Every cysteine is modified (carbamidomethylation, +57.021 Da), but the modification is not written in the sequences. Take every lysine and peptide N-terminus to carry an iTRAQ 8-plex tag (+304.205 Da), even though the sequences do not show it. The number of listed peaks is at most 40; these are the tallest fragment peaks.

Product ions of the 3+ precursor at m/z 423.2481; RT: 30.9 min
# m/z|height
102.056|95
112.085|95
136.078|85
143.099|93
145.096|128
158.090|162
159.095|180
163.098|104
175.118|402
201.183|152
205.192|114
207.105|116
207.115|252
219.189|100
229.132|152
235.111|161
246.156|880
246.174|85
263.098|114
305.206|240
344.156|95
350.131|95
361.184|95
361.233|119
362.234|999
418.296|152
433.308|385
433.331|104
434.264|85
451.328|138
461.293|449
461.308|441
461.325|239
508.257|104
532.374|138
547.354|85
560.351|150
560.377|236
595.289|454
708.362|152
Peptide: GVVISFDAR [99%]
Modifications: only the fixed ones | Formula: C50[13C]7H94N15[15N]O16 | Error: -1.1 ppm | Bonds covered: 8 of 8 | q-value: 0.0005 | Taxon: Felis catus | Neutral mass: 1266.722 Da | Order taken from the database: none
Assigned peaks:
175.118 → y1
246.156 → y2
361.184 → y3
508.257 → y4
595.289 → y5
708.362 → y6
362.234 → b1
461.308 → b2
560.377 → b3
158.090 → y1-NH3
229.132 → y2-NH3
344.156 → y3-NH3
433.308 → a2
532.374 → a3

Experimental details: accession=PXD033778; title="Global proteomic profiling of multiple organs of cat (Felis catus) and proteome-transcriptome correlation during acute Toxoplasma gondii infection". The sample analysed here came from Felis catus. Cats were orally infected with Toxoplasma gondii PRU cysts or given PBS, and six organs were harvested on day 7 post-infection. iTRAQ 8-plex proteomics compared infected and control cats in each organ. Conditions of this sample: time: 7 days post-infection. Proteins were digested with trypsin. MS instrument: TripleTOF 5600.